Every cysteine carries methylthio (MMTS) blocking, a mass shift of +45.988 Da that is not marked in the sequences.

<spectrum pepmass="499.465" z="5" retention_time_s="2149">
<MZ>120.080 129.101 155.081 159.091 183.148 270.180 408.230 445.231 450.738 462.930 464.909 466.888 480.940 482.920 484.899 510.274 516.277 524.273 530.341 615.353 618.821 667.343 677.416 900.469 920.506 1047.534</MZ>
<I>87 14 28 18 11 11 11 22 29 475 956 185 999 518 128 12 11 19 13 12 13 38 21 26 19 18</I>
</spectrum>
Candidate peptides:
- LIHHDQVGFIPGMQGWFNIRK (0.90)
Backbone bonds with an ion: 7 of 20; Source protein: LINE-1 retrotransposable element ORF2 protein (O00370); Protein positions: 558-578; Observed mass: 2492.289 Da; Residues the ladder does not order: L1-G8, G12-Q14, G15-W16, N18-K21
Peak annotations: 120.080 Imm-F; 129.101 y1-H2O; 159.091 Imm-W; 445.231 y11+++; 450.738 b8++; 482.920 y12+++; 516.277 y8-NH3++; 524.273 b9++; 530.341 y4; 618.821 y10++; 667.343 y11++; 677.416 y5; 900.469 b8; 920.506 y7; 1047.534 b9

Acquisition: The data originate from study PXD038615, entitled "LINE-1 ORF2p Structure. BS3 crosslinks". In terms of species, the sample is from Homo sapiens. Sample conditions: material: purified full-length ORF2p protein; treatment: BS3 cross-linker. Proteins were proteolysed with trypsin. Instrument = Orbitrap Exploris 480; fragmentation = HCD.